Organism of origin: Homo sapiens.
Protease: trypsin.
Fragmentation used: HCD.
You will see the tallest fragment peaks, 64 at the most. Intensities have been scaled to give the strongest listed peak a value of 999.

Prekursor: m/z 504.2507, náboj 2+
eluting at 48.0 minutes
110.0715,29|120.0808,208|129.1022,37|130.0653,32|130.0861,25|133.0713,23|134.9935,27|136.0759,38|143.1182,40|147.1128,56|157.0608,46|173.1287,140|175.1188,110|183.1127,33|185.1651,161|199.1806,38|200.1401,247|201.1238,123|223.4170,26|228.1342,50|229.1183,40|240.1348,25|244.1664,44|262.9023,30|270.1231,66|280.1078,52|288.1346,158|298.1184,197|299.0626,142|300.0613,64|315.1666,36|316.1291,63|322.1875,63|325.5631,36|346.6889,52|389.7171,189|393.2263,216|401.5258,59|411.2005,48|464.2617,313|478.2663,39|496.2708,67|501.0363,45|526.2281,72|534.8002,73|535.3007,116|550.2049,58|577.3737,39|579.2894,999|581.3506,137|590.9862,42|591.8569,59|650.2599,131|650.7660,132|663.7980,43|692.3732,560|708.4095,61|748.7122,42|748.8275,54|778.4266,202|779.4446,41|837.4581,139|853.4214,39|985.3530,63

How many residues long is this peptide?
Residue count: 8.

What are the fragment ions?
y_5 579.2894
y_6 692.3732
y_4 464.2617
y_3 393.2263
immonium F 120.0808
b_2-H2O 298.1184
a_2 288.1346
IN[Deamidated]-CO internal 201.1238
y_1 175.1188
b_4-H2O 526.2281
b_2 316.1291
y_2 322.1875
y_6^2 346.6889
b_3-H2O 411.2005
IN[Deamidated] internal 229.1183

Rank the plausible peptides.
EWIN[Deamidated]AAFR (prob. 0.99)

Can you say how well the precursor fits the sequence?
m/z calculated: 504.2509. Resulting error: -0.4 ppm.

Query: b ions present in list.
b2.